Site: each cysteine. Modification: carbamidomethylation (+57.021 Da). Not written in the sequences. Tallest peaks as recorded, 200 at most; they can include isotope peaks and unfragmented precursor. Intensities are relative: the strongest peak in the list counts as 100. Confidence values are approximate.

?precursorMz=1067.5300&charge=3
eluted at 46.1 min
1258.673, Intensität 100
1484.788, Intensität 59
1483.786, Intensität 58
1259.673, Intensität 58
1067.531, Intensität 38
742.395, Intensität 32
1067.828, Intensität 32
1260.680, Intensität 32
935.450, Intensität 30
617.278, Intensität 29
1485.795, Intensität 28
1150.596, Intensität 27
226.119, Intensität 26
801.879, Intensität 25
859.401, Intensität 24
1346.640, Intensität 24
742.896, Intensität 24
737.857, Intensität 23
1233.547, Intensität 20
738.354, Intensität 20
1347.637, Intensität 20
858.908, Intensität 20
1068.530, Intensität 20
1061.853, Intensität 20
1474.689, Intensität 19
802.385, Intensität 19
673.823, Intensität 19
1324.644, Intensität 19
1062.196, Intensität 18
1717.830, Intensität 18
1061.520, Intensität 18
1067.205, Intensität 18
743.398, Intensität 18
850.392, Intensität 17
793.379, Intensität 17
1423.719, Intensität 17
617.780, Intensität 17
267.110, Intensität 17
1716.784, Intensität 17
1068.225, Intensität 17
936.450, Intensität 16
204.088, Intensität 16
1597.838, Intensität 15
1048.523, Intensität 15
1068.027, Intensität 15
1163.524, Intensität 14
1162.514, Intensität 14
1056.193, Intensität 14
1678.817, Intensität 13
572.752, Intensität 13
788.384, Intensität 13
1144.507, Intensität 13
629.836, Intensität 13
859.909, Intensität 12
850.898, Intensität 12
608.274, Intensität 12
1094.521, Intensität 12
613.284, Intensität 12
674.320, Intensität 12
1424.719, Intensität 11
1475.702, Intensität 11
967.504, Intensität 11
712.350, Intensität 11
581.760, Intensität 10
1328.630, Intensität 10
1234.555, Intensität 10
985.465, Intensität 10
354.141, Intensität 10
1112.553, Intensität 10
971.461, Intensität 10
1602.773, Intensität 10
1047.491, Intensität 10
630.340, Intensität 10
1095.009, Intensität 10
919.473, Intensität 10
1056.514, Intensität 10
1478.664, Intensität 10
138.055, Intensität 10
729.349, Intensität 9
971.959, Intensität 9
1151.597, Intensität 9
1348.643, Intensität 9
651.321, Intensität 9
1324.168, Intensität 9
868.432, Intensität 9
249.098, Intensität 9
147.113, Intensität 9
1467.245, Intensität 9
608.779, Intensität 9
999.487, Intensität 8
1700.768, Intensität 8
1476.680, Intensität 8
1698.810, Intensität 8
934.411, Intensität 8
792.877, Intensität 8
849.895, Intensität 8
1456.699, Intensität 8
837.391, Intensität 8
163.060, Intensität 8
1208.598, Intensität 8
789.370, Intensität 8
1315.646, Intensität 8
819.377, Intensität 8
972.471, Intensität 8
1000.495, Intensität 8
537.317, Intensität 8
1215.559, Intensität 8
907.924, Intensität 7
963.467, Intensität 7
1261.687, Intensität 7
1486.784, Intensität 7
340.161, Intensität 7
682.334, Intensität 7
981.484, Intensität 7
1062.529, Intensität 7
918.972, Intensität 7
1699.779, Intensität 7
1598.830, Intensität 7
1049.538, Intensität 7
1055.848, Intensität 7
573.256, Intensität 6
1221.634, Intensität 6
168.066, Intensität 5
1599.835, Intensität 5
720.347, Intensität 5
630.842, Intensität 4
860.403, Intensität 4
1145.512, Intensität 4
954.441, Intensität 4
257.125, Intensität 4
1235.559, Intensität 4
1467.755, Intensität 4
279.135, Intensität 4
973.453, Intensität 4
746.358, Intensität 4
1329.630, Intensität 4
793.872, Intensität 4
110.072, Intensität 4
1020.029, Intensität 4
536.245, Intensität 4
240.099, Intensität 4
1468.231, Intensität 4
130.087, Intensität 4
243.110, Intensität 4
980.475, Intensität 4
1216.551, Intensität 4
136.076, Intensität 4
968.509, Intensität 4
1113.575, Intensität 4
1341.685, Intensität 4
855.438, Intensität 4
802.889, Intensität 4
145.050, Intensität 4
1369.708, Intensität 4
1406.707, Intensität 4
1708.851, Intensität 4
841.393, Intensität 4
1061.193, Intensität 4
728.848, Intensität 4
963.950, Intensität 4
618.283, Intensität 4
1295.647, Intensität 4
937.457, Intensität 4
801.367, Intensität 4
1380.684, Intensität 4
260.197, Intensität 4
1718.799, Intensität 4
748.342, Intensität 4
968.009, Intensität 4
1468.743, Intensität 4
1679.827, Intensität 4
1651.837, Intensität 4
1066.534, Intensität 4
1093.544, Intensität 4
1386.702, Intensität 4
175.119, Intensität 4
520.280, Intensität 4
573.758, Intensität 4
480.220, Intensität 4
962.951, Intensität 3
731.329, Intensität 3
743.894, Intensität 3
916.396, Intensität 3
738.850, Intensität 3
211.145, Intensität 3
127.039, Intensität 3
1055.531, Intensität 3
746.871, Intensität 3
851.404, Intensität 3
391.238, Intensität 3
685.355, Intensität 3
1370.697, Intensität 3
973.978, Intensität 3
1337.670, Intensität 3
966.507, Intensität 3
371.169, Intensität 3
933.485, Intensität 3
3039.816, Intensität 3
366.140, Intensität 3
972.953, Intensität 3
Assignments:
y1	147.113
y2	260.197
y3	391.238
y4	520.280
y5	651.321
y6	788.384
y7	935.450
y8	1048.523
y10	1258.673
y10²⁺	629.836
y12	1483.786
y12²⁺	742.395
y13	1597.838
y25²⁺	1423.719
y26²⁺	1467.245
b2	267.110
b3	354.141
b7	748.342
b8	819.377
b9	934.411
b10	1047.491
b11	1162.514
b11²⁺	581.760
b12	1233.547
b12²⁺	617.278
b13	1346.640
b13²⁺	673.823
b14	1474.689
b14²⁺	737.857
b15	1602.773
b15²⁺	801.879
b16	1716.784
b16²⁺	858.908
b18²⁺	971.461
y1-NH3	130.087
y11-NH3	1369.708
y11-NH3²⁺	685.355
y14-NH3	1708.851
y15-NH3²⁺	918.972
b2-H2O	249.098
b5-H2O	536.245
b8-H2O	801.367
b9-H2O	916.396
b11-H2O	1144.507
b11-H2O²⁺	572.752
b12-H2O	1215.559
b12-H2O²⁺	608.274
b13-H2O	1328.630
b14-H2O	1456.699
b14-H2O²⁺	728.848
b14-NH3²⁺	729.349
b15-H2O²⁺	792.877
b15-NH3²⁺	793.379
b16-H2O	1698.810
b16-NH3	1699.779
b16-H2O²⁺	849.895
b16-NH3²⁺	850.392
b18-NH3²⁺	962.951
a7	720.347
precursor-H2O³⁺	1061.193
precursor-NH3³⁺	1061.520
int(PL)	211.145
int(PQ)	226.119
int(QN)	243.110
int(QQ)	257.125
int(QNP)	340.161
int(QQN)	371.169
imm H	110.072
b11-H2O²⁺+i	573.256
b11-H2O²⁺+2i	573.758
b12-H2O²⁺+i	608.779
b12²⁺+i	617.780
b12²⁺+2i	618.283
y10²⁺+i	630.340
y10²⁺+2i	630.842
b13²⁺+i	674.320
b14²⁺+i	738.354
b14²⁺+2i	738.850
y12²⁺+i	742.896
y12²⁺+2i	743.398
y12²⁺+3i	743.894
b15²⁺+i	802.385
b15²⁺+2i	802.889
b16-NH3²⁺+i	850.898
b16-NH3²⁺+2i	851.404
y15-NH3²⁺+i	919.473
y7+i	936.450
y7+2i	937.457
b18²⁺+i	971.959
precursor-NH3³⁺+i	1061.853
precursor-NH3³⁺+2i	1062.196
precursor-NH3³⁺+3i	1062.529
b11-H2O+i	1145.512
b11+i	1163.524
b12+i	1234.555
b12+2i	1235.559
y10+i	1259.673
y10+2i	1260.680
y10+3i	1261.687
b13-H2O+i	1329.630
b13+i	1347.637
b13+2i	1348.643
y26²⁺+i	1467.755
b14+i	1475.702
y12+i	1484.788
y12+2i	1485.795
y13+i	1598.830
y13+2i	1599.835
Candidate peptides:
- EHSSLGHADLDALQQNPQPLIFHMEMLK isolated at M+1 (prob. 90%)
Intensity explained: 66%
Bond coverage: 21 of 27
Species: Homo sapiens
Order taken from the database: E1-H2, S4-H7, P17-Q18, P19-L20

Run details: Source species: Homo sapiens. Protein cleavage by trypsin. Fragmentation by HCD.